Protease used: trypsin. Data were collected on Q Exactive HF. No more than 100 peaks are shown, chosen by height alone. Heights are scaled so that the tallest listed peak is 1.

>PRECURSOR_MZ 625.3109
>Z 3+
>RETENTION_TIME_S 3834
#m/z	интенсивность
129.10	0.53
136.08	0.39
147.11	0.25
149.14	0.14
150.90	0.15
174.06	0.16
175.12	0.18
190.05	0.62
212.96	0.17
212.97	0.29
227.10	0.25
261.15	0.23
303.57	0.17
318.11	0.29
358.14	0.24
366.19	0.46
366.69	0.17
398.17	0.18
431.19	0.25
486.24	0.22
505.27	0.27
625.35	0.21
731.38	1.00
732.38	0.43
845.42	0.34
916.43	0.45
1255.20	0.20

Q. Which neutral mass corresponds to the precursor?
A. M = (m/z − 1.00728) × 3 = 1872.911 Da.

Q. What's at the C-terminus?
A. K (lysine).

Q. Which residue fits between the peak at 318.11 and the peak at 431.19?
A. That is a gap of 113.08, so it matches leucine or isoleucine (L/I) (residue mass 113.08).

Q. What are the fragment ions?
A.
y1: 147.11
y2: 261.15
y4: 505.27
y6: 731.38
y6^2+: 366.19
y7: 845.42
b1: 190.05
b2: 318.11
b3: 431.19
b7: 916.43
y1-H2O: 129.10
int. PE: 227.10
int. PME: 358.14
int. KPME: 486.24
y6 isotope: 732.38

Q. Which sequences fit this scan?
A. [Acetyl]-M[Oxidation]QLKPMEINPEMLNK
Confidence: firm

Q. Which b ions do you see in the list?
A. b1, b2, b3 and b7.

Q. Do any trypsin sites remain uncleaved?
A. None were missed.

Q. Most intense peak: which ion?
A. m/z 731.38 is identified as y6, representing the last 6 residues (PEMLNK), charge 1+.